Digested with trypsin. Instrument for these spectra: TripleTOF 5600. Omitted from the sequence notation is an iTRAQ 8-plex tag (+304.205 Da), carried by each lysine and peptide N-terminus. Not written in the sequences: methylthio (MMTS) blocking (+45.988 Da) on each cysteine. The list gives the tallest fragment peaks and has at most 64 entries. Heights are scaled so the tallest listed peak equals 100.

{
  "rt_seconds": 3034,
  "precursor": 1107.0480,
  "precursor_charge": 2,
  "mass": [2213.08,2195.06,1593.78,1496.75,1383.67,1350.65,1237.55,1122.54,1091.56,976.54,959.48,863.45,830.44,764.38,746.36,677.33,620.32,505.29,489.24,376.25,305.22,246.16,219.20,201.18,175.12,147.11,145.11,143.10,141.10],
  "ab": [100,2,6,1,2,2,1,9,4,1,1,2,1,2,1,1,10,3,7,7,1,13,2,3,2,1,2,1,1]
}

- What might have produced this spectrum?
  #1 AEDGSVIDYELIDQDAR (99%)

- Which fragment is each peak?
  175.12  y1+
246.16  y2+
305.22  whole tag
376.25  b1+
489.24  y4+
505.29  b2+
620.32  b3+
677.33  b4+
746.36  b5-H2O+
764.38  b5+
830.44  y7+
863.45  b6+
959.48  y8+
976.54  b7+
1091.56  b8+
1122.54  y9+
1237.55  y10+
1350.65  y11+
1383.67  b10+
1496.75  b11+
1593.78  y14+

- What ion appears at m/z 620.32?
  m/z 620.32: b3+, the first 3 residues (AED), charge 1+.